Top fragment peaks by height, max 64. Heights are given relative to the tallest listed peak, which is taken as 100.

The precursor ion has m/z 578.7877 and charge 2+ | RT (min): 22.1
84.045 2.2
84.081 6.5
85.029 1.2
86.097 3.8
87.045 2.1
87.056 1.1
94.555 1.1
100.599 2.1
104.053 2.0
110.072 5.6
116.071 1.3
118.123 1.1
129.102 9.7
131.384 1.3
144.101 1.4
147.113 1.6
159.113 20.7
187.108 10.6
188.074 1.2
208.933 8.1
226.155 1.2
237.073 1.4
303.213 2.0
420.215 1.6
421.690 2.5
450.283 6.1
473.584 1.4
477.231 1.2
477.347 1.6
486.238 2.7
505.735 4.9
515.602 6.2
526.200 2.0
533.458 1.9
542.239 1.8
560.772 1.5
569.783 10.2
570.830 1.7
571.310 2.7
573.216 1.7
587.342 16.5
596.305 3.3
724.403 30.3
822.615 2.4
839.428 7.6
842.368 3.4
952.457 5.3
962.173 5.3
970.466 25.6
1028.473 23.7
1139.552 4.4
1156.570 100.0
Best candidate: SVMDHHFRK
Confidence: 99%
Could also be: none found
Calculated monoisotopic mass: 1155.5607 Da; Intensity explained: 72%; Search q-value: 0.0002; Protein: SERPINE1 mRNA-binding protein 1 (SERBP1, Q8NC51); Residues: 338-346; Measured neutral mass: 1155.561 Da; Stretches of unproven order: S1-V2
Peak labels: 84.081 [K-NH3 immonium], 104.053 [M immonium], 110.072 [H immonium], 129.102 [y1-H2O], 147.113 [y1], 159.113 [a2], 187.108 [b2], 303.213 [y2], 420.215 [y6(2+)], 450.283 [y3], 505.735 [b8(2+)], 569.783 [precursor-H2O(2+)], 587.342 [y4], 724.403 [y5], 839.428 [y6], 952.457 [y7-H2O], 970.466 [y7], 1156.570 [precursor]

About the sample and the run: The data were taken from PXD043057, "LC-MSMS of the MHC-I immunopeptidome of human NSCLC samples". Species of origin: Homo sapiens. Sample conditions: material: lung tumor tissue; clinical group: non-small cell lung carcinoma; extract: MHC class I immunoprecipitation (W6/32), eluted peptides. No protease was used to prepare these peptides. Mass spectrometer used: orbitrap.